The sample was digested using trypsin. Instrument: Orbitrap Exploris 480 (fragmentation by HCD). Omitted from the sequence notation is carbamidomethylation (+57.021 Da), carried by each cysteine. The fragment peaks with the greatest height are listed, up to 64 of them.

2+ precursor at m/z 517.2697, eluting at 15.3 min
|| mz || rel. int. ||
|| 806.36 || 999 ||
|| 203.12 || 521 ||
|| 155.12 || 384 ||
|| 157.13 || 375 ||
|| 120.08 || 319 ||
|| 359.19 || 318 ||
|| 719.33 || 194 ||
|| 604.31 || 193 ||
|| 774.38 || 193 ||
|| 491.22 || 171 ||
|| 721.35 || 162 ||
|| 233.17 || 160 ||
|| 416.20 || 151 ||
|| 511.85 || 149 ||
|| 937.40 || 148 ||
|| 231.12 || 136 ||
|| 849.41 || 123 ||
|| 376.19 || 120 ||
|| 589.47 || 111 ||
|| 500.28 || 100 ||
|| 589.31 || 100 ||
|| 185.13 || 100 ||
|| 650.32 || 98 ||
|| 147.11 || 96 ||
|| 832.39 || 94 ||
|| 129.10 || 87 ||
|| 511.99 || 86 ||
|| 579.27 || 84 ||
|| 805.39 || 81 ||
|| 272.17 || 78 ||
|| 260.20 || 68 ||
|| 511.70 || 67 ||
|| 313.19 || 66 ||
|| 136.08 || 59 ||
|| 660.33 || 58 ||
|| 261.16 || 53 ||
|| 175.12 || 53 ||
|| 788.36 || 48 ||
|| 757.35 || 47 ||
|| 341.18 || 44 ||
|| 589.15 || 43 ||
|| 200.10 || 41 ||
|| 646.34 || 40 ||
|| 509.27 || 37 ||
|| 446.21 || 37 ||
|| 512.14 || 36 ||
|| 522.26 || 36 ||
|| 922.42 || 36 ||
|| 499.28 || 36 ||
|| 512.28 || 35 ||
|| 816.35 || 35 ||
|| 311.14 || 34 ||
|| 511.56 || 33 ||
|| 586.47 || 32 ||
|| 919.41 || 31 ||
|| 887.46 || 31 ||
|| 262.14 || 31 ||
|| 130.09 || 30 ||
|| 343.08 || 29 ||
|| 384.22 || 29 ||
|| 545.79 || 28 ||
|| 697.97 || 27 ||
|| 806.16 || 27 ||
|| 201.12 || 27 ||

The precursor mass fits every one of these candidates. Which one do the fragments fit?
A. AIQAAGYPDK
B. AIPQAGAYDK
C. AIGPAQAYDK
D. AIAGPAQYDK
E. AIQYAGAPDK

Pick A, AIQAAGYPDK. b and y ions matched in the spectrum: 11 for A, 4 for B, 4 for C, 6 for D and 8 for E.

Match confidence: 99%
Ion assignments: a2 157.13, y3 359.19, y7 721.35, y8-H2O++ 416.20, y8 849.41, b2 185.13, y6 650.32, y1 147.11, y8-NH3 832.39, y1-H2O 129.10, y5 579.27, b3 313.19, imm Y 136.08, y3-H2O 341.18, int AAG 200.10, y4 522.26, y2 262.14, y1-NH3 130.09, b4 384.22